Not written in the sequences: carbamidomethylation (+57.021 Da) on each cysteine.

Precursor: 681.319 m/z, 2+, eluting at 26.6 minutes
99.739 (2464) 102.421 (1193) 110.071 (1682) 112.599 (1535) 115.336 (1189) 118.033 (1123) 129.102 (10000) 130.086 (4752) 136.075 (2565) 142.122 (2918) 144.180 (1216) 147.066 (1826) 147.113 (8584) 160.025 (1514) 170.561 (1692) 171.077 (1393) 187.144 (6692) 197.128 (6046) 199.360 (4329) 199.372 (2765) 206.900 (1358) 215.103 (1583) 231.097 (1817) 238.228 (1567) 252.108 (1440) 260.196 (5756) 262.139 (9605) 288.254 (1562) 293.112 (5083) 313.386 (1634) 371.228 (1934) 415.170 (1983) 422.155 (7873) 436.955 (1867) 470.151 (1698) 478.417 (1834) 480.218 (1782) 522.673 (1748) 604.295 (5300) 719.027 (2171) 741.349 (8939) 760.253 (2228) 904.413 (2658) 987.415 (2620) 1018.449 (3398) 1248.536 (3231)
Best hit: ITENYHNLDDK
How sure: very strong, 99%
Modifications: none
Elemental formula: C58H88N16O22
Calculated monoisotopic mass: 1360.6259 Da
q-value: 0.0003
Organism: Schistosoma mansoni
Peaks accounted for: 110.07 -> immonium H; 129.10 -> y1-H2O; 130.09 -> y1-NH3; 136.08 -> immonium Y; 147.11 -> y1; 187.14 -> a2; 197.13 -> b2-H2O; 231.10 -> internal-TE; 252.11 -> internal-HN; 262.14 -> y2; 415.17 -> internal-NYH; 480.22 -> internal-HNLD; 604.30 -> y5; 741.35 -> y6; 904.41 -> y7; 1018.45 -> y8; 1248.54 -> y10

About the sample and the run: Biological source: Schistosoma mansoni. Sample conditions: material: esophageal fragment of adult worm; time: adult, 45 days after mouse infection. The protease used was trypsin. Source instrument: Q Exactive HF.